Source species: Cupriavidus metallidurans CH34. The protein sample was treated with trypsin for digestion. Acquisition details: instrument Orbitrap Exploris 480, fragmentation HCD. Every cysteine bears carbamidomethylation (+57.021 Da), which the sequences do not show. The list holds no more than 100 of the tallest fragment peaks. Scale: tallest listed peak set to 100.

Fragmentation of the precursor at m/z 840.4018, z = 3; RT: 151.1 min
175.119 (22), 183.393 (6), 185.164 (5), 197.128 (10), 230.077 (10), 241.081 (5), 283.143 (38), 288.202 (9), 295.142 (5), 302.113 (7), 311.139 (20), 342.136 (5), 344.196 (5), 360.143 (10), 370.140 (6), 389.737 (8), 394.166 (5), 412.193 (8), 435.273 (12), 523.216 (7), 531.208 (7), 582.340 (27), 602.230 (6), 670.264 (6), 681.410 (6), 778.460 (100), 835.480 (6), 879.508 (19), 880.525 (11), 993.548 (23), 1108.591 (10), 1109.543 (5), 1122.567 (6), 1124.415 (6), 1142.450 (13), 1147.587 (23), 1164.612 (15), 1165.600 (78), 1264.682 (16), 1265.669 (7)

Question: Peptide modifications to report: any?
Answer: Yes. To report: deamidation on N13.

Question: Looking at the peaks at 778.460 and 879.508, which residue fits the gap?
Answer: The residue matching the gap of 101.048 is threonine (T), residue mass 101.048.

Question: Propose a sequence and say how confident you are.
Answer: FYTEEGNWDLVGN(+0.98)NTPVFFLR, probability 95%

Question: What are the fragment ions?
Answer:
y1	175.119
y2	288.202
y3	435.273
y4	582.340
y5	681.410
y6	778.460
y6++	389.737
y7	879.508
y8	993.548
y9	1108.591
y10	1165.600
y11	1264.682
b2	311.139
b3	412.193
b5	670.264
b9	1142.450
y10-H2O	1147.587
b4-H2O	523.216
b9-H2O	1124.415
a2	283.143
internal-PV	197.128
internal-N(+0.98)N	230.077
internal-FF	295.142
internal-WD	302.113
internal-PVF	344.196
internal-TEE	360.143

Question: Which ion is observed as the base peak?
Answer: At m/z 778.460: y6, corresponding to the last 6 residues (PVFFLR), charge 1+.

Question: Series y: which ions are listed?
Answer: y1, y2, y3, y4, y5, y6, y7, y8, y9, y10 and y11.

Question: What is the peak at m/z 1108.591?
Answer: The peak at m/z 1108.591 is the ion y9, which here means the last 9 residues (NNTPVFFLR), charge 1+.